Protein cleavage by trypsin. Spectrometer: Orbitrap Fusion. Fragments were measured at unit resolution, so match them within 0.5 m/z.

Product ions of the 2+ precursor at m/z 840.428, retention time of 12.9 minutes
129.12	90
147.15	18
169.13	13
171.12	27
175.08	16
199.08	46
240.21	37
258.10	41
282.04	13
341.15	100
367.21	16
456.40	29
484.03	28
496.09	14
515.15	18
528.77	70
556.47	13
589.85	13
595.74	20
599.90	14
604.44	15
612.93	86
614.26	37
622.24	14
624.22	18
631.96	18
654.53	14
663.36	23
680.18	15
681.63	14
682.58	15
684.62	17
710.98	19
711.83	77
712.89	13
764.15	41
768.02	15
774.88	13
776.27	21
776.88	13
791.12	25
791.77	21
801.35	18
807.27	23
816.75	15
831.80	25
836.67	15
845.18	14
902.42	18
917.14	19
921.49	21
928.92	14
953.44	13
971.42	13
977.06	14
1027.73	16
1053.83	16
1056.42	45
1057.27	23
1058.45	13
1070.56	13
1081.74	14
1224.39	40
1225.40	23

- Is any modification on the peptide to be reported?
  No.

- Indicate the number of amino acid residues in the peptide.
  Length: 16 residues.

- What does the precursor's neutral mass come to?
  Mass (neutral) 1678.841 Da, computed as (m/z − 1.00728) × 2.

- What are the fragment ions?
  129.12,y1-H2O
147.15,y1
240.21,b2-H2O
258.10,b2
341.15,y3
515.15,y5
528.77,y10^2
612.93,y12^2
624.22,b6
663.36,y13^2
711.83,y14^2
1056.42,y10
1057.27,y10 isotope
1224.39,y12
1225.40,y12 isotope

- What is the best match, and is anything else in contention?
  KEPTPAPDEVTSSPPK (prob. 99%)

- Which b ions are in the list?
  b2 and b6.